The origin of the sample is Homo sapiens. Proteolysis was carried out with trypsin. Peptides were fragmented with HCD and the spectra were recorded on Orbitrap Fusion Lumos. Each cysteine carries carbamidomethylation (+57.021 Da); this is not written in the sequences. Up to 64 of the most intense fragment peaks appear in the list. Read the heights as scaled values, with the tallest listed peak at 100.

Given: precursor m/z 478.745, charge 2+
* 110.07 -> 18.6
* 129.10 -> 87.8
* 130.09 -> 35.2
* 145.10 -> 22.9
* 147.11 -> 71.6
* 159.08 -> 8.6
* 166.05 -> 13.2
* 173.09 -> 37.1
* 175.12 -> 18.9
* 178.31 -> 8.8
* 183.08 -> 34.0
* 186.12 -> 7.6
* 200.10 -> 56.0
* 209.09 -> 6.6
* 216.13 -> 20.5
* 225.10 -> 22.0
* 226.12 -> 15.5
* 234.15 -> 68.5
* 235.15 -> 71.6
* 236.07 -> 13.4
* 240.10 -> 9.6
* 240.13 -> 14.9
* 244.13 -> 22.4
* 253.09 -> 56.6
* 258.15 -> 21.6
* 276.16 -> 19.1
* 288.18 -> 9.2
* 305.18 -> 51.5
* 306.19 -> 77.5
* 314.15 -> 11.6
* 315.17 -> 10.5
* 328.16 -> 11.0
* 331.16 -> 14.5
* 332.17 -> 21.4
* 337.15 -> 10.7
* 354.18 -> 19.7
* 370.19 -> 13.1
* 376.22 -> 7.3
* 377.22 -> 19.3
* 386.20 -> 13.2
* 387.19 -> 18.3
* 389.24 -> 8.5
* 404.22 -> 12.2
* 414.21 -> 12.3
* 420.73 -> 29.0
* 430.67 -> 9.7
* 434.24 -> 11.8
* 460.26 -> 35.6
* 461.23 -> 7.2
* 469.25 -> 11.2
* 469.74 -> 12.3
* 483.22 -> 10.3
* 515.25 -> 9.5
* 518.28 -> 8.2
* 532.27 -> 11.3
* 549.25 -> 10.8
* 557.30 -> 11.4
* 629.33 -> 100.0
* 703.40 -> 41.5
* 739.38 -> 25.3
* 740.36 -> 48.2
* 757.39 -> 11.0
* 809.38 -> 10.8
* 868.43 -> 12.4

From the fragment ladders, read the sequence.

A precursor at m/z 478.745 with charge 2+ means a neutral mass of 955.475 Da.

For the y series, read from the C-terminus and start from water plus a proton (19.018):
y1 147.11: +128.09 = K
y2 276.16: +129.05 = E
y3 404.22: +128.06 = Q
y4 532.27: +128.05 = Q
y5 629.33: +97.06 = P
y6 757.39: +128.06 = Q
Step from the last y ion to MH+: 199.09 = possibly A + Q (order not shown)

b ions in order from the N-terminus, measured from a proton (1.007):
b2 200.10: +199.09 = possibly A + Q (order not shown)
b3 328.16: +128.06 = Q

The steps fix [gap 199.09]QPQQEK, where a mass stands for residues that they leave open.

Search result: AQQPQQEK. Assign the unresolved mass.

AQ accounts for the 199.09 gap (calc. 199.096).
Peptide mass: 955.472 Da (calculated).

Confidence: 99%
Fragment matches: 147.11: y1 | 276.16: y2 | 404.22: y3 | 532.27: y4 | 629.33: y5 | 315.17: y5^2+ | 757.39: y6 | 200.10: b2 | 328.16: b3 | 129.10: y1-18 | 130.09: y1-17 | 258.15: y2-18 | 386.20: y3-18 | 387.19: y3-17 | 515.25: y4-17 | 739.38: y6-18 | 740.36: y6-17 | 370.19: y6-18^2+ | 183.08: b2-17 | 469.74: precursor-18^2+ | 354.18: int QQP | 483.22: int PQQE